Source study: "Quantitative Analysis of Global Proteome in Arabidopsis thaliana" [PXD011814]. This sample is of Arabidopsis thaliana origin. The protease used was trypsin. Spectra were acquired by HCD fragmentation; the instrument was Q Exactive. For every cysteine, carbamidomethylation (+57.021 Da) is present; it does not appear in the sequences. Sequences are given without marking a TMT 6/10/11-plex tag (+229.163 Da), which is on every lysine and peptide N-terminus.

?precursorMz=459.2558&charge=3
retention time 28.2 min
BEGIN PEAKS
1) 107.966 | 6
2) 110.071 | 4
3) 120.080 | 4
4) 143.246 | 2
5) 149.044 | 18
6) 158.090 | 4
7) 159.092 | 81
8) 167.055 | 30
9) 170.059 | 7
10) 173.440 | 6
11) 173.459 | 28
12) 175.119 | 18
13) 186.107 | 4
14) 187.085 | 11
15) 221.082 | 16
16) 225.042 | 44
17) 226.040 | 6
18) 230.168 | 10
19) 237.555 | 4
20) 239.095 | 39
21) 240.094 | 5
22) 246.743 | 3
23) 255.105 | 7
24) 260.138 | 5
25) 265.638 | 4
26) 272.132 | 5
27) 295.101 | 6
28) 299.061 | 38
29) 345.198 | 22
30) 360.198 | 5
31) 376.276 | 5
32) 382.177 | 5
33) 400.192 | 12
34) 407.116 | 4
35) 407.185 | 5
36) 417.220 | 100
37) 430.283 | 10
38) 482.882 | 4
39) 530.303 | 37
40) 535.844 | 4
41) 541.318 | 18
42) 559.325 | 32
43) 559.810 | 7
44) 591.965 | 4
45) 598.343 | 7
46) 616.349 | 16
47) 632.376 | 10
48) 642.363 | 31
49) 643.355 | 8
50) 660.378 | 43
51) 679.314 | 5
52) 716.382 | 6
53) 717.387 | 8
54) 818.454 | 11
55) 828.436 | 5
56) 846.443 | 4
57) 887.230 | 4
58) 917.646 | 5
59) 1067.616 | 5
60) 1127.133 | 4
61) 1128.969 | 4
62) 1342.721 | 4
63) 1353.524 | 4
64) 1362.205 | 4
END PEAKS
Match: DLTTWIGANR (prob. 99%)
Calculated monoisotopic mass: 1374.7459 Da; Share of listed intensity explained: 53%; Bonds covered: 7 of 9; Protein: Ribosomal RNA small subunit methyltransferase G (At2g45990, A0A178W200); Position in protein: 130-139; Organism: Arabidopsis thaliana; Precursor neutral mass: 1374.746 Da; Residues the ladder does not order: L2-T3, A8-N9
Labelled peaks:
y1-NH3	158.090
W immonium	159.092
y1	175.119
whole tag	230.168
y2-NH3	272.132
b1	345.198
y3	360.198
y4-NH3	400.192
y4	417.220
a2	430.283
y5	530.303
b3-H2O	541.318
b3	559.325
a4	632.376
b4-H2O	642.363
b4	660.378
y6	716.382
a5	818.454
b5-H2O	828.436
b5	846.443